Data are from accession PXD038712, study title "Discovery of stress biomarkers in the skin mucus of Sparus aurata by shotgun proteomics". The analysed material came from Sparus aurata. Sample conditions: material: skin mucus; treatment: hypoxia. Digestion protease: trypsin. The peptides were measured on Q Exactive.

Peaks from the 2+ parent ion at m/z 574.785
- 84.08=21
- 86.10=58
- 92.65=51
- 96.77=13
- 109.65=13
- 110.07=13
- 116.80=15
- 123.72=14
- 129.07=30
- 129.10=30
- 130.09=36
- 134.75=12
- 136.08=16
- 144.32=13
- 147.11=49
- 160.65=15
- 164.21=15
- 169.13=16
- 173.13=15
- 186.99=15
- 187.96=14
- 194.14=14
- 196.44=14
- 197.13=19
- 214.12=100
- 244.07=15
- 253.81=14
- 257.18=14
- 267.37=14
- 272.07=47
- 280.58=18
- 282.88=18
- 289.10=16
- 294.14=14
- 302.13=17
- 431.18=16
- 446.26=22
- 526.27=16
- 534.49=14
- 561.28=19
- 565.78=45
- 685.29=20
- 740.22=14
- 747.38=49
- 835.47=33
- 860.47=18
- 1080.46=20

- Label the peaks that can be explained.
  147.11 = y1 | 446.26 = y4 | 561.28 = y5 | 747.38 = y7 | 860.47 = y8 | 289.10 = b2 | 129.10 = y1-H2O | 130.09 = y1-NH3 | 272.07 = b2-NH3 | 685.29 = b6-H2O | 565.78 = p-H2O++ | 302.13 = internal SVD | 431.18 = internal SVDE | 84.08 = immonium K-NH3 | 86.10 = immonium L/I

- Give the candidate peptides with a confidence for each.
  1. QC(+57.02)LSVDEAVK - 99%